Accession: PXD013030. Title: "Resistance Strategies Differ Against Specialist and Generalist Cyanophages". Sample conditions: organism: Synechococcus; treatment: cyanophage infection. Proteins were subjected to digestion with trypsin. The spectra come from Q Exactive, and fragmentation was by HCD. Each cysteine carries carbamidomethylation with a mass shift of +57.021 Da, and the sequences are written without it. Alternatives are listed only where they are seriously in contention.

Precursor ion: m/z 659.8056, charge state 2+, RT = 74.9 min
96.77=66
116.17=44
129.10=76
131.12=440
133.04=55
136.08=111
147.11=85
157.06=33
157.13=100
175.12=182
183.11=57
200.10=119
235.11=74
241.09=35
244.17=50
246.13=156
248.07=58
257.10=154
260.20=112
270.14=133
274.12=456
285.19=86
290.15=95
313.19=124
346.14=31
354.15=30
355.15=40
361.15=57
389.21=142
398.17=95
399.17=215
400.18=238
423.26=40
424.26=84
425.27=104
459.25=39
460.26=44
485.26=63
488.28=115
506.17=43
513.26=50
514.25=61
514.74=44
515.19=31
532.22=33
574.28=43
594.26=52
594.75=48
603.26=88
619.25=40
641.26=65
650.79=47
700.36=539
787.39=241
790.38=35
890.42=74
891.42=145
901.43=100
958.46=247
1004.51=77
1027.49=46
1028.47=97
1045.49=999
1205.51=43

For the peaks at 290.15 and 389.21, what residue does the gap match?
The peaks are 99.06 apart, matching valine (V) with residue mass 99.07.

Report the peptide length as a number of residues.
12 residues long.

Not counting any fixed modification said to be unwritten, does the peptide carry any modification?
No reportable modification.

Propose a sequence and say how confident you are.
{"LCSGNSPDVVDR": "99%"}

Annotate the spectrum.
133.04 C(cam) immonium, 175.12 y1, 246.13 a2, 248.07 int(CS), 274.12 b2, 290.15 y2, 346.14 int(SGNS), 361.15 b3, 389.21 y3, 488.28 y4, 514.25 y10-H2O++, 514.74 y10-NH3++, 515.19 b5-NH3, 532.22 b5, 594.26 y11-H2O++, 594.75 y11-NH3++, 603.26 y11++, 619.25 b6, 650.79 precursor-H2O++, 700.36 y6, 787.39 y7, 901.43 y8, 958.46 y9, 1027.49 y10-H2O, 1028.47 y10-NH3, 1045.49 y10, 1205.51 y11

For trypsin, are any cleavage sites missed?
No.

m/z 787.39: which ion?
The ion observed at m/z 787.39 is y7. It represents the last 7 residues (SPDVVDR), charge 1+.

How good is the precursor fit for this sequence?
The theoretical value, m/z 659.8064, yields a relative error of -1.3 ppm.

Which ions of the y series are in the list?
y1, y2, y3, y4, y6, y7, y8, y9, y10 and y11.